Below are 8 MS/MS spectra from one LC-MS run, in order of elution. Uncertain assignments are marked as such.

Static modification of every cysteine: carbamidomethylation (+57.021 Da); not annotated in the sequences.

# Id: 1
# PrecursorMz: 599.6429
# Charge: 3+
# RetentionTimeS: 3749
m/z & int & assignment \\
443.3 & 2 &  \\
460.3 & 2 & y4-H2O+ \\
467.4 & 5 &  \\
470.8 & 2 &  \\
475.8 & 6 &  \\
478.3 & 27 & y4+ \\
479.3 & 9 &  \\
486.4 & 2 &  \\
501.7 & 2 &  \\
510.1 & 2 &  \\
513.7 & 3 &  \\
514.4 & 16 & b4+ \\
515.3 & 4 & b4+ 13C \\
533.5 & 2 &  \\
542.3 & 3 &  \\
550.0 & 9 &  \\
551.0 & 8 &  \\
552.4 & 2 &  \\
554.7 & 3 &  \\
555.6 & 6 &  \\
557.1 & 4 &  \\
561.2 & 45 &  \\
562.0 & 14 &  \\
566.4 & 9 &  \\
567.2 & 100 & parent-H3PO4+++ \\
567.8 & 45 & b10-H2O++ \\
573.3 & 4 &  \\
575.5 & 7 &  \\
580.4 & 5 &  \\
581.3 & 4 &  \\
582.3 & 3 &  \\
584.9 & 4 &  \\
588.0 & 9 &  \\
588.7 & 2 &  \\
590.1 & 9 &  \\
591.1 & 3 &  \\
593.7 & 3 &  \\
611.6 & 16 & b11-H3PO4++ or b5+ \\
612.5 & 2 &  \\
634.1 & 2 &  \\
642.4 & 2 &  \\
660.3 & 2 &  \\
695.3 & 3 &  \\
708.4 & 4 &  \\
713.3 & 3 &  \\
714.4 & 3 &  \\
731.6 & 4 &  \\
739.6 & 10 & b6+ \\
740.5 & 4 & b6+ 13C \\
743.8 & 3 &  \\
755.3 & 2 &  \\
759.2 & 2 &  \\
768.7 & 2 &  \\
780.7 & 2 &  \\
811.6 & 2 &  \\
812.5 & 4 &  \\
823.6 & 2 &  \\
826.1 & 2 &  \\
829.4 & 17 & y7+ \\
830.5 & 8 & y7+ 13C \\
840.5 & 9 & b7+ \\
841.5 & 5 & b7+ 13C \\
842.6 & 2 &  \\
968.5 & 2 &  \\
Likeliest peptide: RLPFPQTKPSS[Phospho]PSFK [toss-up, 60%]; alternatively RLPFPQTKPS[Phospho]SPSFK [long shot, 35%]

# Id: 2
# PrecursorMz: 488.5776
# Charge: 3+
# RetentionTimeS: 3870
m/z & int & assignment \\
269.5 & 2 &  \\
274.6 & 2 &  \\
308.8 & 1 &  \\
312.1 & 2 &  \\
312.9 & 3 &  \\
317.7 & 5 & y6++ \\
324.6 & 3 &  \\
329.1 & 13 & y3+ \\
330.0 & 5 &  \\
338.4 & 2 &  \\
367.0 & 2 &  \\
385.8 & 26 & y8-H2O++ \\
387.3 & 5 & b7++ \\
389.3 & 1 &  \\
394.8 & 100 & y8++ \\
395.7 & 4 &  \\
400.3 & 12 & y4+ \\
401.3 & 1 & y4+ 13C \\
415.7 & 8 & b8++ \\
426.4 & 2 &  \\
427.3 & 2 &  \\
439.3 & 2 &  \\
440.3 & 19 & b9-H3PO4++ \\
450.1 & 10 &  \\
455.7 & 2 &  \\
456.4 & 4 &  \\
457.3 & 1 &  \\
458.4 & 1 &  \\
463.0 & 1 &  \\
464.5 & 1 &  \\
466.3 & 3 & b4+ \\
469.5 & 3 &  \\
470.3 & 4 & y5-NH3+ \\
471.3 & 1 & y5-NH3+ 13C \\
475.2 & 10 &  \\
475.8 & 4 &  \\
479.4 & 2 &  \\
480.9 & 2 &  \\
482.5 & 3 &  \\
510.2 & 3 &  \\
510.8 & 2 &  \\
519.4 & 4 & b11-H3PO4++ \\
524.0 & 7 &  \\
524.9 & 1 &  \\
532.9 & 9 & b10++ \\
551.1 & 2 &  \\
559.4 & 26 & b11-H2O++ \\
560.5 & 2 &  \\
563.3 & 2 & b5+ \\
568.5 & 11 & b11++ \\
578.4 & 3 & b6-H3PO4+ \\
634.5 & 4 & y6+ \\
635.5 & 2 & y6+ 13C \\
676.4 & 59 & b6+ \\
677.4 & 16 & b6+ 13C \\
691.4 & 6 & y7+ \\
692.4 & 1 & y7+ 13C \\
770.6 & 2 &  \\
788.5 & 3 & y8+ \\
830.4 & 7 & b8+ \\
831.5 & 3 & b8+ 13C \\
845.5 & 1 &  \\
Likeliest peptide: RAS[Phospho]APLPGFSAPGR [near certain, 99%]
Mods: phosphorylation on S3
Elemental formula: C61H99N20O20P
Explained intensity: 78%
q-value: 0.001

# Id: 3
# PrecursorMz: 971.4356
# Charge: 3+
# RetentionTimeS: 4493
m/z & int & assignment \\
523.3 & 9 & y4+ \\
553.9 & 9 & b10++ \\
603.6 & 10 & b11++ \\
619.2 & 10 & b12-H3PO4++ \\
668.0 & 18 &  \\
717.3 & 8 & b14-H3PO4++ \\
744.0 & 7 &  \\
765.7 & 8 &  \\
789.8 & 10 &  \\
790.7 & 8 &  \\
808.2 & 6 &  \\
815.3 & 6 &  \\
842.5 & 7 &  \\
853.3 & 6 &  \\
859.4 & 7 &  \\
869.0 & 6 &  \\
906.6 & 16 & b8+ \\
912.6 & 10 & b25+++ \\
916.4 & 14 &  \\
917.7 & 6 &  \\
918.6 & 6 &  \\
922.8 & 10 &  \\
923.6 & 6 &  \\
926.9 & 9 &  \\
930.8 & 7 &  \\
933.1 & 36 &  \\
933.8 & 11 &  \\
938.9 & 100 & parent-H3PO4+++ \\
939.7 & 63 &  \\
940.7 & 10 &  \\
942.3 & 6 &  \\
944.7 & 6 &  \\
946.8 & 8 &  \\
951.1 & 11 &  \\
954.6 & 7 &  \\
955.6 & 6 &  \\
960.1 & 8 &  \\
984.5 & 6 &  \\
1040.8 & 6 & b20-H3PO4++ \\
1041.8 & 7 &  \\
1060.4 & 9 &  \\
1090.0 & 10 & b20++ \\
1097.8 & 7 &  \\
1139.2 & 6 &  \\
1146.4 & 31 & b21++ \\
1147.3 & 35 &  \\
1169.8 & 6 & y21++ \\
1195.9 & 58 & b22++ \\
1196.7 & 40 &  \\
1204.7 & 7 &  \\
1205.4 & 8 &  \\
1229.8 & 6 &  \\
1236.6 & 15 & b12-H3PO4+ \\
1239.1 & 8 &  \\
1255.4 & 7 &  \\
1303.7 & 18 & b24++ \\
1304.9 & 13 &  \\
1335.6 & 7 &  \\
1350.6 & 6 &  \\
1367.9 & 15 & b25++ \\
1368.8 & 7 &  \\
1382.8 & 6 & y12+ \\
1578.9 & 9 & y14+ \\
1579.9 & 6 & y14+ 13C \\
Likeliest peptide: RGS[Phospho]GHPAYAEVEPVGEKEGFIVSEQC [very likely, 85%]; alternatively RGSGHPAY[Phospho]AEVEPVGEKEGFIVSEQC [long shot, 10%]
Mods: phosphorylation on S3
Elemental formula: C122H187N34O45PS
Explained intensity: 42%
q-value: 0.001

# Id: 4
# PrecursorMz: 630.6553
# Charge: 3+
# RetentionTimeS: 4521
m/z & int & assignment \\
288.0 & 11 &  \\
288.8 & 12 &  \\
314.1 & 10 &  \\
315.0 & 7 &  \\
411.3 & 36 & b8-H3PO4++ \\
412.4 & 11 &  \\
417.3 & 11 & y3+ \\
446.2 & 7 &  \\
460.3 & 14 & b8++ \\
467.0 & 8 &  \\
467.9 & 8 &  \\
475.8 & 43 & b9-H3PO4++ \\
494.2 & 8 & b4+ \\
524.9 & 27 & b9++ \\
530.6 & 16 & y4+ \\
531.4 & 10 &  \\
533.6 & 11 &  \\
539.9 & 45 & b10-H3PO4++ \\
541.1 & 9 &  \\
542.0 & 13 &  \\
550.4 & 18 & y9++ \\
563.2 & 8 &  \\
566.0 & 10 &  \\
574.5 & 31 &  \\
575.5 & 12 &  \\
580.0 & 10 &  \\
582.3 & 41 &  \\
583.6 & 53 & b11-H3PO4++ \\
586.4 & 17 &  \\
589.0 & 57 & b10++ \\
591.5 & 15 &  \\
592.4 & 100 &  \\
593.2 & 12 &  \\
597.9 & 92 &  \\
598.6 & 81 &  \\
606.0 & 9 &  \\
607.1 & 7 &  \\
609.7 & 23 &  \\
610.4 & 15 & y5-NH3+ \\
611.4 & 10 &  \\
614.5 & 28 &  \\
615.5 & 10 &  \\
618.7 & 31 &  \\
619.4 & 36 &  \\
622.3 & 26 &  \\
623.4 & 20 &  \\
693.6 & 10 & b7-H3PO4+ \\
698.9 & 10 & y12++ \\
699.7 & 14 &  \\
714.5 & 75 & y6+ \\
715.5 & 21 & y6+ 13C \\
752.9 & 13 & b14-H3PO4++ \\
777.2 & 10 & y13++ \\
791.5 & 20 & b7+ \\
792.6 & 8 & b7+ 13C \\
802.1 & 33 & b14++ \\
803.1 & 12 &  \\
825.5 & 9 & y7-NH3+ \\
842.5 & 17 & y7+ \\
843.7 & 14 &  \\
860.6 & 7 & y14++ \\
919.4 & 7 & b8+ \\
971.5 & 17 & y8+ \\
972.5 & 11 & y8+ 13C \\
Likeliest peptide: LGS[Phospho]RPSIQEQSPLELR [very likely, 95%]
Mods: phosphorylation on S3
Elemental formula: C77H133N24O29P
Explained intensity: 44%
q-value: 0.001

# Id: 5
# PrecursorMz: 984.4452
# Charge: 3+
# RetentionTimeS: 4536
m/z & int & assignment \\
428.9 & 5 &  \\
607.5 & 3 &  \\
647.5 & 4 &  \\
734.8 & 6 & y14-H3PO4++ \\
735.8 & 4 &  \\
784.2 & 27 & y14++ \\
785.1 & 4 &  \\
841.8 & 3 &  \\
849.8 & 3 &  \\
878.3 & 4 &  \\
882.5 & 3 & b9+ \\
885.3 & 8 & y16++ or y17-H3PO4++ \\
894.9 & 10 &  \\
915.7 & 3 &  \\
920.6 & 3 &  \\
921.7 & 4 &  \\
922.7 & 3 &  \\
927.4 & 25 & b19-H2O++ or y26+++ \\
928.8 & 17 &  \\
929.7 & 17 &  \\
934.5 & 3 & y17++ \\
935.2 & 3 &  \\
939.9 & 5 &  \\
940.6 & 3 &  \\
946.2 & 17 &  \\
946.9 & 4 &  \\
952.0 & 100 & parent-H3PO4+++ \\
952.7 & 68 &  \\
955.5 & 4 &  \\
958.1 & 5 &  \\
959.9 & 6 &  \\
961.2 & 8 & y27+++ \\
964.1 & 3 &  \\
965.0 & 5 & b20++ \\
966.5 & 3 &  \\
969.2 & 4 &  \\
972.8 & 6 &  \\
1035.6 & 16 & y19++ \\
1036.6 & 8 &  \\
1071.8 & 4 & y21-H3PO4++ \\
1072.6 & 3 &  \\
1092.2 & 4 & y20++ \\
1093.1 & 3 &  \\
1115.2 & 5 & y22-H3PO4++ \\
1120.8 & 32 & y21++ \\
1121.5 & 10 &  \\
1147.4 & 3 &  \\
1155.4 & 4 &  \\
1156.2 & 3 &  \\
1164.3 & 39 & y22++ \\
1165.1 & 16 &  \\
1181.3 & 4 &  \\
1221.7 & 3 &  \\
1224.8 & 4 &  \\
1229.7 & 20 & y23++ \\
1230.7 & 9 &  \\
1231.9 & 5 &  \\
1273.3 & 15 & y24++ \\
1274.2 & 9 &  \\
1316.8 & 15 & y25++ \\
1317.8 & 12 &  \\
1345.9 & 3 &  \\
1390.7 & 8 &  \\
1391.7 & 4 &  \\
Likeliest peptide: ATFSSMSGLDSVSDSGEGRGS[Phospho]PLREVSR [very likely, 85%]; alternatively ATFSSMSGLDSVSDS[Phospho]GEGRGSPLREVSR [long shot, 5%]
Mods: phosphorylation on S21
Elemental formula: C116H192N37O49PS
Explained intensity: 50%

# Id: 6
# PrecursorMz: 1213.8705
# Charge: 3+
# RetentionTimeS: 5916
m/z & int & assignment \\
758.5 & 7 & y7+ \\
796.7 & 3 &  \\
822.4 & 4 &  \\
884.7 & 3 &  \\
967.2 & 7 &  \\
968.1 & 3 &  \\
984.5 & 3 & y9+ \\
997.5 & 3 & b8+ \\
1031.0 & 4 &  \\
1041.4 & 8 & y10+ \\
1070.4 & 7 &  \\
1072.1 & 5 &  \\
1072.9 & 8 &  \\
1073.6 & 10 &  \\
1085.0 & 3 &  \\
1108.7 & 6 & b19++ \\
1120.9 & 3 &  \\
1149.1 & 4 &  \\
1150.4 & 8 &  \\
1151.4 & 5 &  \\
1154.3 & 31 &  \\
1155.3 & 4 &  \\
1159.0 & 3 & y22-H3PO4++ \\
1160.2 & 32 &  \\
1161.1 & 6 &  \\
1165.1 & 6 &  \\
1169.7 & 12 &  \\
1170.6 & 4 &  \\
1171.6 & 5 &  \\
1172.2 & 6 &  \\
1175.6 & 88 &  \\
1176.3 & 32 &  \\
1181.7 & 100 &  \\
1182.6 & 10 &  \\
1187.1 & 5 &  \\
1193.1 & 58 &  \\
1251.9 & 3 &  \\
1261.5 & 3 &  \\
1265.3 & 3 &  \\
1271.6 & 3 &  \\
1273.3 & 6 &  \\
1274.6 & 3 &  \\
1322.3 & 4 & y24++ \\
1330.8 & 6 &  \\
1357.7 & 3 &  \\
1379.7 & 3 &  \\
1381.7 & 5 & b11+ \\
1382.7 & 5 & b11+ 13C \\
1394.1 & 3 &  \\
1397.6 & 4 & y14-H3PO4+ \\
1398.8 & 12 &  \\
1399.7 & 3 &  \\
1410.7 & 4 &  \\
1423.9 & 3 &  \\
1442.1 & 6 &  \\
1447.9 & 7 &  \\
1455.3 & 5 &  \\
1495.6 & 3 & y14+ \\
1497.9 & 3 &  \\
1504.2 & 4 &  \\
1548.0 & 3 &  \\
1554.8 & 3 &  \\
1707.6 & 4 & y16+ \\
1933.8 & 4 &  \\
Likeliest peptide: [Acetyl]-M[Oxidation]EDVTLHIVERPYSGFPDASS[Phospho]EGPEPTQGEAR [toss-up, 55%]; alternatively [Acetyl]-M[Oxidation]EDVTLHIVERPYSGFPDAS[Phospho]SEGPEPTQGEAR [long shot, 30%]

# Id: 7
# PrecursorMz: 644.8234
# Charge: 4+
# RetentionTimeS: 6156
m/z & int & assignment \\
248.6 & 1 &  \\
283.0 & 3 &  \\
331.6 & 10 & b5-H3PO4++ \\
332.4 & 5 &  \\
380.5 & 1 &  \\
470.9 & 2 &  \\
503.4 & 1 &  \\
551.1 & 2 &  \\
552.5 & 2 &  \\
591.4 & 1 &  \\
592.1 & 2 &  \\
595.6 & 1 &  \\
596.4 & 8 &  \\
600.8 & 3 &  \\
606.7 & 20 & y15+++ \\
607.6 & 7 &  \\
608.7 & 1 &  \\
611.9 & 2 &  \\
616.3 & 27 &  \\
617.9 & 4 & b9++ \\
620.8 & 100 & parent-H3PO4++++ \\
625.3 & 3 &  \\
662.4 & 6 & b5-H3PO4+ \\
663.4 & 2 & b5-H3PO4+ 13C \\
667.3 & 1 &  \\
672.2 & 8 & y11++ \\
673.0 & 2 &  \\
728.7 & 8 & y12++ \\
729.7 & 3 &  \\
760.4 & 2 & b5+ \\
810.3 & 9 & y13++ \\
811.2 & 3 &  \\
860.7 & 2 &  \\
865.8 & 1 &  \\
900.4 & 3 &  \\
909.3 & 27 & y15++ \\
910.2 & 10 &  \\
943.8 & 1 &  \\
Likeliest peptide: RRS[Phospho]LS[Phospho]PTYIELMRPVSELIR [very likely, 85%]
Mods: phosphorylation on S3 and phosphorylation on S5
Elemental formula: C106H184N32O36P2S
Explained intensity: 66%
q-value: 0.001

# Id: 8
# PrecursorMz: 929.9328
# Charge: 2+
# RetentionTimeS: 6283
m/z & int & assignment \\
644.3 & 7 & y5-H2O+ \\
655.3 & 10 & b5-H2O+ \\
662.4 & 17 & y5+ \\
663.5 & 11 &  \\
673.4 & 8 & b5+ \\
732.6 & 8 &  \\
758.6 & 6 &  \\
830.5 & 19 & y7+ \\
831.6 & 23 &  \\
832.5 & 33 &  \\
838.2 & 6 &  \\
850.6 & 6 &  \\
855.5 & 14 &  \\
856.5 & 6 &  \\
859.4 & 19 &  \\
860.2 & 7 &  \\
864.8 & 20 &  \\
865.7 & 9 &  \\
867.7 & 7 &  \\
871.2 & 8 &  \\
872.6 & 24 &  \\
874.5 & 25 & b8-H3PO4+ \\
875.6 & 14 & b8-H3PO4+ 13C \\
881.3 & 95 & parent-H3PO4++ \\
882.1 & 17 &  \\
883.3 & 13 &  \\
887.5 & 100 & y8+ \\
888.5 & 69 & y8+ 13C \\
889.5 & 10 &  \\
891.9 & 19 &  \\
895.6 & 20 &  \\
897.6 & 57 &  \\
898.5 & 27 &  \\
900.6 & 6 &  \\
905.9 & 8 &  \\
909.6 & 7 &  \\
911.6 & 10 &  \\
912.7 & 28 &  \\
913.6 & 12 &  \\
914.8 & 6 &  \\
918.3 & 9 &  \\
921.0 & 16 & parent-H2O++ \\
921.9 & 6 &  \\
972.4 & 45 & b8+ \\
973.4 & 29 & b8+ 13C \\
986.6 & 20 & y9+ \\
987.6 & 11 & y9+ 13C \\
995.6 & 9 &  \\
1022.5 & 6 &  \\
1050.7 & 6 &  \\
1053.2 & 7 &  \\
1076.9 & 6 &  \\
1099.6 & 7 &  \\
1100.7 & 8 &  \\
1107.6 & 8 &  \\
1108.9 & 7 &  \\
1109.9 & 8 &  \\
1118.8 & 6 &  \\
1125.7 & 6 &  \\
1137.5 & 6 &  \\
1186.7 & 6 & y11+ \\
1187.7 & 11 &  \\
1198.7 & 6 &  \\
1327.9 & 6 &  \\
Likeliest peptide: [Acetyl]-S[Phospho]NYSVSLVGPAPWGFR [toss-up, 55%]; alternatively [Acetyl]-SNYS[Phospho]VSLVGPAPWGFR [long shot, 30%]

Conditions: Species: Mus musculus. Experimental condition: material: heart; extract: phosphopeptide enrichment (Fe-IMAC); method: LTQ Orbitrap Velos, CID ion trap MS/MS. Protease: trypsin. Spectra were acquired by CID fragmentation. Fragments were measured at unit resolution, so match them within 0.5 m/z.